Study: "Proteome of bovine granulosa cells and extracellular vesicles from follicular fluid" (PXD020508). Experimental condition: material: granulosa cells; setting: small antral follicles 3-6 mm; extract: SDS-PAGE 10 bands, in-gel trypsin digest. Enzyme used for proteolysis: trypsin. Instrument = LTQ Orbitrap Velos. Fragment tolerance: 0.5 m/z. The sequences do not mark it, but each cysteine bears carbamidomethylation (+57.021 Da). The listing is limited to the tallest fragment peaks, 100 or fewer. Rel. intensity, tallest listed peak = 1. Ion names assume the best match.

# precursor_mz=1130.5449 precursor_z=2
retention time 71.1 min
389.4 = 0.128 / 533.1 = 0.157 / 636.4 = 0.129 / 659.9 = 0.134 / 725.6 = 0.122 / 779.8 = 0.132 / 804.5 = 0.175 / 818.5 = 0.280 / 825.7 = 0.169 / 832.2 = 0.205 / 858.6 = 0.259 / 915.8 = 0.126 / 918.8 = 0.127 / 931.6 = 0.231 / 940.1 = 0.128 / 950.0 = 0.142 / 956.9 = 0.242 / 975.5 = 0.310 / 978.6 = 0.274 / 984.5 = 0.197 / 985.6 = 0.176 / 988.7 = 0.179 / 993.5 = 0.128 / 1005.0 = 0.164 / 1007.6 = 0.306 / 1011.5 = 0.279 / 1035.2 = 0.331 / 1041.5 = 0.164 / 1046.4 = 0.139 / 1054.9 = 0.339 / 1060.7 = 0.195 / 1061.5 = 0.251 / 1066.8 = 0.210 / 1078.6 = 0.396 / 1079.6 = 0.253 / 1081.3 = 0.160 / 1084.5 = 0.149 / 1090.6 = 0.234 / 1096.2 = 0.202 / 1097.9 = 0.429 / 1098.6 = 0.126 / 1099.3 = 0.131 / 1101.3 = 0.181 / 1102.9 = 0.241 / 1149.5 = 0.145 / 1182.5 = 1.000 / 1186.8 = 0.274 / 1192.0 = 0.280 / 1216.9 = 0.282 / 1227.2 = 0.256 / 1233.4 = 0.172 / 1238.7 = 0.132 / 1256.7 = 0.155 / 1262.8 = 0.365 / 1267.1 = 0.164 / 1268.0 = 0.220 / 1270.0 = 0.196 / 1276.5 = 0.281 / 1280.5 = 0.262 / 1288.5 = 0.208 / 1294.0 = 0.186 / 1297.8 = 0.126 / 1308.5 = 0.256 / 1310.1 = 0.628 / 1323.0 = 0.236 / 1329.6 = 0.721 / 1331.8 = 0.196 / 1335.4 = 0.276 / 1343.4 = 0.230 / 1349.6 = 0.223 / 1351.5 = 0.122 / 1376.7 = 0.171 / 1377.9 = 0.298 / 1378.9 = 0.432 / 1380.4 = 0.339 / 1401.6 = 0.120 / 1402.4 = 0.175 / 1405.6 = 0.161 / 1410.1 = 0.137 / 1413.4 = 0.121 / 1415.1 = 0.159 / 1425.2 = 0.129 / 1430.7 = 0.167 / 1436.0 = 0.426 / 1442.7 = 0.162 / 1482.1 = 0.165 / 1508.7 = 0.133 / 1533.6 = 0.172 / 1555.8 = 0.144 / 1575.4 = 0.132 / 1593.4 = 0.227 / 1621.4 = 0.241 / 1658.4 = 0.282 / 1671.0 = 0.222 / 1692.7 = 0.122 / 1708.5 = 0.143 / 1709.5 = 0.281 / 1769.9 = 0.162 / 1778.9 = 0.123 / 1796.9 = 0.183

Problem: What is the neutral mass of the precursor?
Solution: From (m/z − 1.00728) × 2 we get 2259.075 Da.

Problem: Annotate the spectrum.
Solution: y9 = 1011.5; y11 +GN = 1182.5; y12 +F = 1329.6; y13 +L = 1442.7; y14 +I = 1555.8; y16 +VD = 1769.9; y18²⁺ +PF = 1007.6; b7 = 818.5; b8 +L = 931.6; b9 +F = 1078.6; b12 +GNE = 1378.9; b16 = 1796.9; y9-H2O = 993.5; b13-NH3 = 1508.7; b16-H2O = 1778.9; b9 isotope = 1079.6

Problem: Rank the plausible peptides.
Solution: VM(+15.99)PFVDILFGNEM(+15.99)EAAAFAR [confident, 99%]

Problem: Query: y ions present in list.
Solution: y9, y11, y12, y13, y14, y16 and y18.

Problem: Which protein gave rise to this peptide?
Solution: Adenosine kinase (ADK, A0AAA9TAD8), residues 230 to 249.

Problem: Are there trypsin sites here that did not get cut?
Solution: None.